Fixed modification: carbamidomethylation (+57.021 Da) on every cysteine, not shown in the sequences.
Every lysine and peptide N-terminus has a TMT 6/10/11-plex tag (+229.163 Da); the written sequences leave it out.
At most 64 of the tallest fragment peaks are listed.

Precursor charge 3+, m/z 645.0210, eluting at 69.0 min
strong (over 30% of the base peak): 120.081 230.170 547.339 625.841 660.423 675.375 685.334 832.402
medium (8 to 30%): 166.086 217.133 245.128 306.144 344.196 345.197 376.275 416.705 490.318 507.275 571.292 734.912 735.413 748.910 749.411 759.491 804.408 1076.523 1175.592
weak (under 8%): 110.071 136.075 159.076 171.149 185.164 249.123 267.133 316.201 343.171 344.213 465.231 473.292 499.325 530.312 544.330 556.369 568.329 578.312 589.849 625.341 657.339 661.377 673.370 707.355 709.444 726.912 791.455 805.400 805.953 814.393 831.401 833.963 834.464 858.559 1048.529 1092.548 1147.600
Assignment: NYAEAKDVFLGTF
Chance of being right: 99%
Mass error: +0.7 ppm
Backbone bonds with an ion: 10 of 12
Peptide ends: one end was not made by the enzyme
Residues whose order the peaks leave open: A5-K6, L10-G11
Peak assignments: 120.081 = immonium F, 136.075 = immonium Y, 166.086 = y1, 230.170 = cleaved tag, 249.123 = y2-H2O, 267.133 = y2, 306.144 = y3-H2O, 344.213 = b1, 507.275 = b2, 544.330 = int(AKD), 568.329 = b6²⁺, 578.312 = b3, 625.841 = b7²⁺, 673.370 = int(EAKD), 675.375 = b8²⁺, 707.355 = b4, 748.910 = b9²⁺, 749.411 = b9²⁺+i, 833.963 = b11²⁺, 834.464 = b11²⁺+i

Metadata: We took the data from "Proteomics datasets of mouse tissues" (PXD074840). In terms of species, the sample is from Mus musculus. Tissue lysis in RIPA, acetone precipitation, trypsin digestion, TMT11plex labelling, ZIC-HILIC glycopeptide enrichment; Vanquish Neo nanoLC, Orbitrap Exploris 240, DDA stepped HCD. Recorded for this sample: strain: C57BL/6N; sex: male and female mixed in TMT set. For digestion, trypsin was used. Tandem mass spectra were obtained on Orbitrap Exploris 240 by means of HCD fragmentation.